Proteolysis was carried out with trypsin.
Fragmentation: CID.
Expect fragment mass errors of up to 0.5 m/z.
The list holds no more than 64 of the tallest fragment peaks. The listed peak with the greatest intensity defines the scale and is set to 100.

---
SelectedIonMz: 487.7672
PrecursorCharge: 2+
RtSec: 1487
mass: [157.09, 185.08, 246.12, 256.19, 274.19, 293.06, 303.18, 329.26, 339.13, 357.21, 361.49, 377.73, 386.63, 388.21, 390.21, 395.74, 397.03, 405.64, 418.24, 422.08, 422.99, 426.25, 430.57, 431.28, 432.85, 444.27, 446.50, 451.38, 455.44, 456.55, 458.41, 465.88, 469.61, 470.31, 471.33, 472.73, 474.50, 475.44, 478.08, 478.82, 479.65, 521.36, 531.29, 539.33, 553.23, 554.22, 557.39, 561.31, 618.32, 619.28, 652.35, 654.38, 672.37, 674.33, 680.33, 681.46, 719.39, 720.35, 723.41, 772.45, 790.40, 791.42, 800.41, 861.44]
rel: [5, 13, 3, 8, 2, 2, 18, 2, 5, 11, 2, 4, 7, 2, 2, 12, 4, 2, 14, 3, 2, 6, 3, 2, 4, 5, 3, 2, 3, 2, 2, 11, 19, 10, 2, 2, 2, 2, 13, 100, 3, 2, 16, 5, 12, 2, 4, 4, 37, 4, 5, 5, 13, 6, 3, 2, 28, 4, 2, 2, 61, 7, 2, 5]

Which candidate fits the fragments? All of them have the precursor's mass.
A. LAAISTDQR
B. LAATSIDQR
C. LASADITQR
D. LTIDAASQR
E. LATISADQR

The peptide is LAATSIDQR (B).

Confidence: almost certain
Ion assignments: 478.82 is prec-H2O++; 790.40 is y7+; 618.32 is y5+; 719.39 is y6+; 303.18 is y2+; 531.29 is y4+; 418.24 is y3+; 185.08 is b2+; 672.37 is b7+; 395.74 is y7++; 357.21 is b4+; 256.19 is b3+; 791.42 is y7+ iso1; 426.25 is b5-H2O+; 539.33 is b6-H2O+; 654.38 is b7-H2O+; 861.44 is y8+; 444.27 is b5+; 339.13 is b4-H2O+; 557.39 is b6+; 619.28 is y5+ iso1; 720.35 is y6+ iso1; 800.41 is b8+